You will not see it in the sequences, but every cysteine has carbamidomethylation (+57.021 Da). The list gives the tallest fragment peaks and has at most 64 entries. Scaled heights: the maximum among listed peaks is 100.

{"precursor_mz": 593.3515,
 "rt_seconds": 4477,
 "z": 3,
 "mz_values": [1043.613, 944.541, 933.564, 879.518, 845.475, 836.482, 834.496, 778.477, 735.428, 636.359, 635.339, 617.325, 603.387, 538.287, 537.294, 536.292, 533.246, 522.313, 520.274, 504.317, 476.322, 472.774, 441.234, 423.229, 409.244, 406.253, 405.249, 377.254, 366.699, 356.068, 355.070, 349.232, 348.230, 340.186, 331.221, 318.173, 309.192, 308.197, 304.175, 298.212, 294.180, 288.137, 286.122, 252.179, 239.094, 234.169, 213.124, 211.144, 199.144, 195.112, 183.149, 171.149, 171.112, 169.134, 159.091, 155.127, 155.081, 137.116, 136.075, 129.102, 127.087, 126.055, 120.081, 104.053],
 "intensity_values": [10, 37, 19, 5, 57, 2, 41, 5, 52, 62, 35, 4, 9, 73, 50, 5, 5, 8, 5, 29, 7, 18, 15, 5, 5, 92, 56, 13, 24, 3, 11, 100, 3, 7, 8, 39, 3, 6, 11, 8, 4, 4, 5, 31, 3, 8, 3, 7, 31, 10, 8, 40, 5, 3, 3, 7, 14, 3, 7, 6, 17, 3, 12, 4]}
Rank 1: TPLEPPPIVVVVMGPPK[Label:13C(6)15N(2)], 95%
PTMs: a heavy SILAC label on K17
Formula: C78[13C]6H140N16[15N]2O21S
Error: +1.3 ppm
Explained intensity: 83%
Cleavages seen: 12 of 16
Protein's organism: Homo sapiens
Measured neutral mass: 1777.033 Da
Identified fragments: 104.05 imm(M); 127.09 internal GP-CO; 137.12 y_1-H2O; 155.08 internal GP; 155.13 y_1; 171.11 a_2; 171.15 internal VV-CO; 183.15 internal PL-CO; 195.11 internal PP; 199.14 internal VV; 211.14 internal PL; 234.17 y_2-H2O; 252.18 y_2; 286.12 internal MGP; 288.14 internal VMG; 294.18 b_3-H2O; 298.21 internal VVV; 308.20 internal PPI; 331.22 y_3-H2O; 340.19 internal PLE; 349.23 y_3; 405.25 internal PPPI; 406.25 y_4; 409.24 y_8-NH3++; 441.23 b_4; 504.32 internal PPPIV; 520.27 b_5-H2O; 537.29 y_5; 538.29 b_5; 603.39 internal PPPIVV; 617.33 b_6-H2O; 635.34 b_6; 636.36 y_6; 735.43 y_7; 834.50 y_8; 845.48 b_8; 933.56 y_9; 944.54 b_9; 1043.61 b_10

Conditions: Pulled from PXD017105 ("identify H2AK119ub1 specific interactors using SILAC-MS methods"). Sample species: Homo sapiens. Experimental condition: strain: HEK293T; material: nuclear extract pull-down; extract: mononucleosome pull-down, in-gel digest; bait: H2AK119ub1 mononucleosome and unmodified H2A mononucleosome mixed. Protease: trypsin. Run on Q Exactive, fragmented with HCD.